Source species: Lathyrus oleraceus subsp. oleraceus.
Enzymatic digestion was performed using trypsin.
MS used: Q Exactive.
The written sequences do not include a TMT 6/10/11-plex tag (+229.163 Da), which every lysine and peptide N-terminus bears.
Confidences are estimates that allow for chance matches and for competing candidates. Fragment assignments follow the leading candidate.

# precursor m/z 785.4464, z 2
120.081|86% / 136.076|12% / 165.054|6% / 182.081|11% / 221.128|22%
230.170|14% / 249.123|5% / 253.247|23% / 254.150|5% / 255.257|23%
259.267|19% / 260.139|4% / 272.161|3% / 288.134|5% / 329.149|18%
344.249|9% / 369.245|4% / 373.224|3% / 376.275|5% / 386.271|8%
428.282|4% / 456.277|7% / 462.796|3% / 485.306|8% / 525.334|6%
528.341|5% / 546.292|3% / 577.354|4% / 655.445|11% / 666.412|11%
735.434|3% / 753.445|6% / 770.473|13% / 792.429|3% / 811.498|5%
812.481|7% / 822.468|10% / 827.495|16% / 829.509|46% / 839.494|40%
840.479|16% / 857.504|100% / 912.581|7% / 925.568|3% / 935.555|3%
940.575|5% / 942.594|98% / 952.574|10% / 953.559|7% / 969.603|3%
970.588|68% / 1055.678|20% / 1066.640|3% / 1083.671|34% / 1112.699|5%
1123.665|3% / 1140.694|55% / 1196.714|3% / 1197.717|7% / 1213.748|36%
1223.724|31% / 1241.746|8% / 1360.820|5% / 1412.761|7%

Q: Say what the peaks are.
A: 182.081 [y1], 329.149 [y2], 386.271 [b1], 770.473 [b5], 857.504 [b6], 970.588 [b7], 1083.671 [b8], 1140.694 [b9], 1241.746 [b10], 456.277 [b2-NH3], 666.412 [b4-NH3], 753.445 [b5-NH3], 839.494 [b6-H2O], 840.479 [b6-NH3], 952.574 [b7-H2O], 953.559 [b7-NH3], 1066.640 [b8-NH3], 1123.665 [b9-NH3], 1223.724 [b10-H2O], 829.509 [a6], 942.594 [a7], 1055.678 [a8], 1112.699 [a9], 1213.748 [a10], 221.128 [internal-TF-CO], 249.123 [internal-TF], 254.150 [internal-LGT-H2O], 272.161 [internal-LGT], 120.081 [imm. F], 136.076 [imm. Y], 230.170 [cleaved tag]

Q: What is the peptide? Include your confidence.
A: RSPLSSILGTFY
Confidence in the match: almost certain, 99%
Alternative assignments: nothing close

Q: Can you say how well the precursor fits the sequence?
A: Theoretical m/z = 785.4455, thus error = +1.1 ppm.

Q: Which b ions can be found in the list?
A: b1, b5, b6, b7, b8, b9 and b10.

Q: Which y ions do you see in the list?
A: y1 and y2.

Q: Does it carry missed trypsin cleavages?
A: 1 left uncut: after R1.